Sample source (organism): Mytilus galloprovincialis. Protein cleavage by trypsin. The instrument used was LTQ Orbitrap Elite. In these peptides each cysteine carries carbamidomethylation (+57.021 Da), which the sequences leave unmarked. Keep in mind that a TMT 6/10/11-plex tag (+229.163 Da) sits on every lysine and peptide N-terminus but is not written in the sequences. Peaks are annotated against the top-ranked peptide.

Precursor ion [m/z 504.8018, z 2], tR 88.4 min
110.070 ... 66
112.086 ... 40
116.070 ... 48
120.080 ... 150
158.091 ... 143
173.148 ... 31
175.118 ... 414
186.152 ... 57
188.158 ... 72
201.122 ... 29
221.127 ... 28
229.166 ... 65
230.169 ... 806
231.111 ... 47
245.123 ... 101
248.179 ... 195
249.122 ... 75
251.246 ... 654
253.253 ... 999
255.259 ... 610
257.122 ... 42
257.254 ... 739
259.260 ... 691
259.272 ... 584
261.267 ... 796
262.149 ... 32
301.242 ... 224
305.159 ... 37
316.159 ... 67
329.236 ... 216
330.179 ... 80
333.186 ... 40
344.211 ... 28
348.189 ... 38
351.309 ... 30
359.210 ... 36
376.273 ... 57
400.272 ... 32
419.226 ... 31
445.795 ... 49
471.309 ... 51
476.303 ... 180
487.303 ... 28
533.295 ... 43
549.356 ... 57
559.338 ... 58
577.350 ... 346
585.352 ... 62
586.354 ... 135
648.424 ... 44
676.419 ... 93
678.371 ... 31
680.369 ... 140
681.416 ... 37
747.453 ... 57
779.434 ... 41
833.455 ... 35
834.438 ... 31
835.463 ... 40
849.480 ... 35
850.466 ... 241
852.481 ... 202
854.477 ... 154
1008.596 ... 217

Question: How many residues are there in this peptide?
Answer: 7 residues long.

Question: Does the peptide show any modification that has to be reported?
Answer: No, none to report.

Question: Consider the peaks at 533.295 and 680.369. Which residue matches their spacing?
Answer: The match is phenylalanine (F): gap 147.074, residue mass 147.068.

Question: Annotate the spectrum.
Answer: 175.118 [y1+] | 262.149 [y2+] | 333.186 [y3+] | 533.295 [y5+] | 680.369 [y6+] | 329.236 [b1+] | 476.303 [b2+] | 577.350 [b3+] | 676.419 [b4+] | 747.453 [b5+] | 158.091 [y1-NH3+] | 245.123 [y2-NH3+] | 316.159 [y3-NH3+] | 559.338 [b3-H2O+] | 301.242 [a1+] | 549.356 [a3+] | 648.424 [a4+] | 1008.596 [precursor+] | 330.179 [int. FTV-H2O] | 348.189 [int. FTV] | 419.226 [int. FTVA] | 112.086 [R-NH3 immonium] | 120.080 [F immonium] | 230.169 [cleaved tag]

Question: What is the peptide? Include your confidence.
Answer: VFTVASR (almost certain, 99%)

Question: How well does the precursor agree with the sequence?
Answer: Theoretical m/z = 504.8056, thus error = -7.6 ppm.

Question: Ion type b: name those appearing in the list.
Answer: b1, b2, b3, b4 and b5.